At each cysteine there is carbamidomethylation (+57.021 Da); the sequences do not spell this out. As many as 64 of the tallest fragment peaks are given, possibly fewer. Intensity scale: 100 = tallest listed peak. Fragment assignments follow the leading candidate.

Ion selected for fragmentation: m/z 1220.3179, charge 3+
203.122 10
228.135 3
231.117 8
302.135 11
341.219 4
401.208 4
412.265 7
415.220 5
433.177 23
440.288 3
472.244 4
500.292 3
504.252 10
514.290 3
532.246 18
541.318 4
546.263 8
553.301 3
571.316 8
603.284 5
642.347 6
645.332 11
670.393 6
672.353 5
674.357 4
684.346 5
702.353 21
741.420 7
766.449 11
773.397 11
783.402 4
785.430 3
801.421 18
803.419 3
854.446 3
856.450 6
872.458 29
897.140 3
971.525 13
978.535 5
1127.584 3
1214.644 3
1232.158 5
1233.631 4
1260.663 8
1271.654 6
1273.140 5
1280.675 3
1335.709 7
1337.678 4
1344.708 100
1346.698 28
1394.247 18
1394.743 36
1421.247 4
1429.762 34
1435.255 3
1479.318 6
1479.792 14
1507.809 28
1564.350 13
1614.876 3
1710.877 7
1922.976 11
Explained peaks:
| m/z | ion |
|---|---|
| 412.265 | y3 +HKK |
| 541.318 | y4 +E |
| 672.353 | y5 +M |
| 785.430 | y6 +I |
| 1710.877 | y14 |
| 1922.976 | y16 +PD |
| 1232.158 | y21(2+) |
| 1260.663 | y22(2+) +G |
| 1344.708 | y24(2+) +PA |
| 1394.247 | y25(2+) +V |
| 1429.762 | y26(2+) +A |
| 1564.350 | y29(2+) +LGV |
| 231.117 | b2 +MV |
| 433.177 | b4 +SD |
| 532.246 | b5 +V |
| 645.332 | b6 +L |
| 702.353 | b7 +G |
| 801.421 | b8 +V |
| 872.458 | b9 +A |
| 971.525 | b10 +V |
| 1335.709 | y24-18(2+) |
| 1421.247 | y26-17(2+) |
| 684.346 | b7-18 |
| 783.402 | b8-18 |
| 854.446 | b9-18 |
| 203.122 | a2 |
| 504.252 | a5 |
| 674.357 | a7 |
| 1214.644 | precursor-17(3+) |
| 228.135 | int GVA |
| 302.135 | int VSD |
| 341.219 | int LGVA |
| 401.208 | int VSDV |
| 415.220 | int SDVL |
| 1394.743 | y25(2+) iso1 |
Possible identities: {"MVSDVLGVAVPAGPLTTKPDYAGHQLQQIMEHKK": 0.99}
Modifications: none | Theoretical neutral mass: 3657.9011 Da | Error: +8.4 ppm | Matched intensity: 70% | From protein: Snurportin-1 (SNUPN, O95149) | Location: 281-314 | Taxon: Homo sapiens | Measured neutral mass: 3657.932 Da | Residues whose order the peaks leave open: M1-V2, S3-D4, P11-A12, P14-K18, P19-D20, Y21-Q28, H32-K34

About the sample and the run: Organism of origin: Homo sapiens. Peptide fragmentation: HCD.